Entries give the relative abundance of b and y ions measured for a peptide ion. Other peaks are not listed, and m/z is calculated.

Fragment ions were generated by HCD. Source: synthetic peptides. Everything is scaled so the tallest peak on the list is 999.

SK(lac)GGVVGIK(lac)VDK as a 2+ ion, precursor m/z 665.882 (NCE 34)
(147.113 107) y(1)
(262.140 125) y(2)
(288.155 364) b(2)
(329.182 7) b(7)^2+
(345.177 158) b(3)
(361.208 106) y(3)
(402.198 81) b(4)
(501.267 57) b(5)
(561.324 319) y(4)
(600.335 12) b(6)
(622.366 72) y(11)^2+
(657.357 13) b(7)
(674.408 62) y(5)
(731.430 399) y(6)
(770.441 7) b(8)
(830.498 379) y(7)
(929.567 64) y(8)
(986.588 170) y(9)
(1043.609 999) y(10)

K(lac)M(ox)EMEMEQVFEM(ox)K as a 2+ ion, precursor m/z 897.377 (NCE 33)
(147.113 489) y(1)
(294.148 658) y(2)
(348.159 874) b(2)
(423.191 335) y(3)
(477.201 999) b(3)
(570.259 943) y(4)
(608.242 145) b(4)
(669.328 169) y(5)
(737.284 242) b(5)
(797.386 173) y(6)
(926.429 154) y(7)
(1057.469 267) y(8)
(1125.426 195) b(8)
(1186.512 313) y(9)
(1317.552 269) y(10)
(1446.595 421) y(11)

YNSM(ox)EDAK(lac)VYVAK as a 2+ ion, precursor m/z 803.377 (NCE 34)
(147.113 490) y(1)
(218.150 928) y(2)
(278.114 577) b(2)
(317.218 519) y(3)
(365.146 176) b(3)
(480.282 999) y(4)
(579.350 382) y(5)
(621.308 109) y(10)^2+
(779.466 249) y(6)
(850.503 361) y(7)
(965.530 489) y(8)
(1094.573 673) y(9)
(1328.640 277) y(11)

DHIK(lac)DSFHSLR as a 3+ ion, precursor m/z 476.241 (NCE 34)
(127.050 7) b(2)^2+
(175.119 340) y(1)
(253.093 999) b(2)
(256.651 361) y(4)^2+
(283.650 15) b(4)^2+
(288.203 134) y(2)
(330.185 63) y(5)^2+
(366.177 245) b(3)
(373.701 101) y(6)^2+
(375.235 744) y(3)
(384.680 22) b(6)^2+
(431.214 32) y(7)^2+
(512.294 587) y(4)
(531.272 241) y(8)^2+
(566.293 112) b(4)
(587.814 86) y(9)^2+
(659.362 117) y(5)
(681.320 111) b(5)
(746.394 215) y(6)
(768.352 78) b(6)
(861.421 413) y(7)
(915.421 22) b(7)
(1061.537 138) y(8)

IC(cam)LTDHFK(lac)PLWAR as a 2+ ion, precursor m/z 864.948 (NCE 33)
(175.119 999) y(1)
(246.156 277) y(2)
(642.372 600) y(5)
(842.488 291) y(6)
(989.557 625) y(7)
(1126.616 354) y(8)

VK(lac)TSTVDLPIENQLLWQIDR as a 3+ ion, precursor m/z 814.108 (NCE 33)
(175.119 690) y(1)
(201.123 215) b(3)^2+
(290.146 232) y(2)
(300.192 515) b(2)
(344.697 29) b(6)^2+
(401.239 274) b(3)
(402.211 58) b(7)^2+
(403.230 222) y(3)
(458.753 40) b(8)^2+
(488.271 49) b(4)
(507.279 51) b(9)^2+
(531.289 408) y(4)
(589.319 45) b(5)
(688.388 58) b(6)
(717.368 999) y(5)
(762.912 72) y(12)^2+
(803.415 329) b(7)
(830.452 921) y(6)
(916.499 176) b(8)
(943.536 641) y(7)
(1013.551 33) b(9)
(1071.595 170) y(8)
(1126.635 40) b(10)
(1185.637 435) y(9)
(1314.680 335) y(10)
(1427.764 126) y(11)
(1524.817 231) y(12)

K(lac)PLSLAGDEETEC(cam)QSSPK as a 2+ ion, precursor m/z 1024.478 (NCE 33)
(147.113 94) y(1)
(244.166 238) y(2)
(298.176 243) b(2)
(411.260 434) b(3)
(418.230 86) y(4)
(498.292 84) b(4)
(682.413 72) b(6)
(1065.452 999) y(9)

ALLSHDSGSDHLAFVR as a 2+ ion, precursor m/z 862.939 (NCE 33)
(175.119 567) y(1)
(185.128 354) b(2)
(274.187 77) y(2)
(298.213 104) b(3)
(385.245 41) b(4)
(421.256 138) y(3)
(492.293 217) y(4)
(522.303 75) b(5)
(544.778 37) y(10)^2+
(560.755 55) b(11)^2+
(602.291 89) y(11)^2+
(605.377 138) y(5)
(637.330 193) b(6)
(652.815 38) b(13)^2+
(670.821 640) y(12)^2+
(714.337 461) y(13)^2+
(724.362 40) b(7)
(742.436 714) y(6)
(770.879 271) y(14)^2+
(775.884 16) b(15)^2+
(781.384 16) b(8)
(827.421 83) y(15)^2+
(857.463 85) y(7)
(868.416 23) b(9)
(944.495 90) y(8)
(983.443 132) b(10)
(1001.516 324) y(9)
(1088.548 837) y(10)
(1120.502 94) b(11)
(1203.575 999) y(11)
(1233.586 58) b(12)
(1304.623 57) b(13)
(1340.634 336) y(12)
(1427.666 394) y(13)
(1451.691 25) b(14)
(1540.750 81) y(14)
(1550.760 20) b(15)

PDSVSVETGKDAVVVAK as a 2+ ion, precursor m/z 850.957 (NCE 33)
(147.113 999) y(1)
(213.087 310) b(2)
(218.150 533) y(2)
(300.119 88) b(3)
(317.218 75) y(3)
(399.187 107) b(4)
(486.219 77) b(5)
(829.514 535) y(8)
(872.400 127) b(9)

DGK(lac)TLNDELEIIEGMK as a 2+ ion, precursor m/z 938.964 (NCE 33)
(147.113 184) y(1)
(173.056 61) b(2)
(278.153 87) y(2)
(335.175 288) y(3)
(373.172 999) b(3)
(464.217 370) y(4)
(474.219 235) b(4)
(577.301 482) y(5)
(587.304 65) b(5)
(690.385 284) y(6)
(816.373 41) b(7)
(819.428 203) y(7)
(932.512 170) y(8)
(1061.555 183) y(9)
(1176.582 246) y(10)
(1290.625 486) y(11)
(1403.709 254) y(12)
(1504.756 247) y(13)

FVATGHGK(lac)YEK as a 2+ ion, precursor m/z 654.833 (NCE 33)
(147.113 160) y(1)
(247.144 542) b(2)
(417.211 83) y(6)^2+
(439.219 122) y(3)
(496.246 239) y(8)^2+
(531.764 320) y(9)^2+
(581.299 125) y(10)^2+
(613.309 87) b(6)
(696.356 310) y(5)
(833.415 198) y(6)
(890.437 382) y(7)
(991.484 399) y(8)
(1062.521 999) y(9)
(1162.553 101) b(10)

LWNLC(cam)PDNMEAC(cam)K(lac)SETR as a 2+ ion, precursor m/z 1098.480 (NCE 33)
(175.119 772) y(1)
(276.167 186) y(2)
(300.171 926) b(2)
(414.214 999) b(3)
(492.241 332) y(4)
(527.298 324) b(4)

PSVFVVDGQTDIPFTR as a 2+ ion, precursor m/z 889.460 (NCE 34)
(175.119 486) y(1)
(185.092 422) b(2)
(276.167 27) y(2)
(284.160 619) b(3)
(423.235 27) y(3)
(431.229 542) b(4)
(520.288 722) y(4)
(530.297 239) b(5)
(629.366 41) b(6)
(633.372 716) y(5)
(744.393 64) b(7)
(748.399 84) y(6)
(849.446 126) y(7)
(929.473 24) b(9)
(977.505 85) y(8)
(1034.526 870) y(9)
(1149.553 808) y(10)
(1248.622 999) y(11)
(1347.690 529) y(12)
(1494.759 409) y(13)
(1593.827 58) y(14)
(1680.859 42) y(15)